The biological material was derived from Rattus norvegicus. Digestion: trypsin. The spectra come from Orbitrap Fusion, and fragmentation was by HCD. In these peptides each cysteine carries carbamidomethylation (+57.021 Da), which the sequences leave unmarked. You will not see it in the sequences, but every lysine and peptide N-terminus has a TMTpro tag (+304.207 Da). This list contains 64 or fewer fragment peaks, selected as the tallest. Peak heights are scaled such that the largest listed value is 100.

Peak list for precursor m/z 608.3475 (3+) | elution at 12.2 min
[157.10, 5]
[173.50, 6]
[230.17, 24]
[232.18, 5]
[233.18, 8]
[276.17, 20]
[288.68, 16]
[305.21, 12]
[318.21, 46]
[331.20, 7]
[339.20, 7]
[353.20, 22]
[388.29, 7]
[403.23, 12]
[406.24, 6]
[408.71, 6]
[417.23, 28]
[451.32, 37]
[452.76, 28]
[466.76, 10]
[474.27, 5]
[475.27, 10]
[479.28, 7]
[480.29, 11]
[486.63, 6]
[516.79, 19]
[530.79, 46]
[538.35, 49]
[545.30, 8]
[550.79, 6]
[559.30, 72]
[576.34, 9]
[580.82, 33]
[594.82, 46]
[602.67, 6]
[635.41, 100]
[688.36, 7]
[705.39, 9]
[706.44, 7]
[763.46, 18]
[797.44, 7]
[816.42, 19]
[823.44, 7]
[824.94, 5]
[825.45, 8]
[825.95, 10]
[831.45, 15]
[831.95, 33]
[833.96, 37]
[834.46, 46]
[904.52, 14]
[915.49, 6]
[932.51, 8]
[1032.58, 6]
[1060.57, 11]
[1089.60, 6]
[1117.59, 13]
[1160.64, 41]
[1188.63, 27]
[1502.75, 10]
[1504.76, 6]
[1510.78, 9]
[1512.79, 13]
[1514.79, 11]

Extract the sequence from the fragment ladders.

Since the precursor at m/z 608.3475 has charge 3+, its neutral mass is 1822.021 Da.

Reading the y ions from the C-terminus, with water plus a proton (19.018) as the start:
y1 451.32: +432.30 = K(+304.21)
y2 538.35: +87.03 = S
y3 635.41: +97.06 = P
y4 706.44: +71.03 = A
y5 763.46: +57.02 = G
Step from the last y ion to MH+: 1059.57 = a gap of unknown composition

From the N-terminus, the b series, with one proton (1.007) as its origin:
b2 576.34: +575.33 = tentatively D + R, after taking off the terminal +304.21, order unknown
b3 705.39: +129.05 = E
b5 932.51: +227.12 = tentatively A + R, or L/I + N, or Q + V, order unknown
b6 1060.57: +128.06 = Q
b7 1117.59: +57.02 = G
b8 1188.63: +71.04 = A
MH+ minus water minus the last b ion: 616.39 = a gap of unknown composition

What the steps support is (575.33 Da)E(227.12 Da)QGAPSK; they leave the rest open.

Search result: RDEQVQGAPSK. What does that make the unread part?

- (+304.21)-RD: calculated 575.335, observed 575.33
- QV: calculated 227.127, observed 227.12
Whole peptide: calculated 1822.019 Da, measured 1822.021.

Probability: 0.99
Explained peaks: y3 (635.41) | b7++ (559.30) | y2 (538.35) | y3++ (318.21) | b6++ (530.79) | b8++ (594.82) | a8 (1160.64) | y1 (451.32) | b4++ (417.23) | b8 (1188.63) | b3++ (353.20) | b4-NH3 (816.42) | y5 (763.46) | b2++ (288.68) | a5 (904.52) | b7 (1117.59) | tag ion (305.21) | b6 (1060.57) | b5++ (466.76) | b2 (576.34) | b3 (705.39) | b5 (932.51) | b3-NH3 (688.36) | y4 (706.44) | b7-NH3++ (550.79) | precursor-NH3+++ (602.67) | a6 (1032.58) | b4-NH3++ (408.71) | b5-NH3 (915.49) | a7 (1089.60)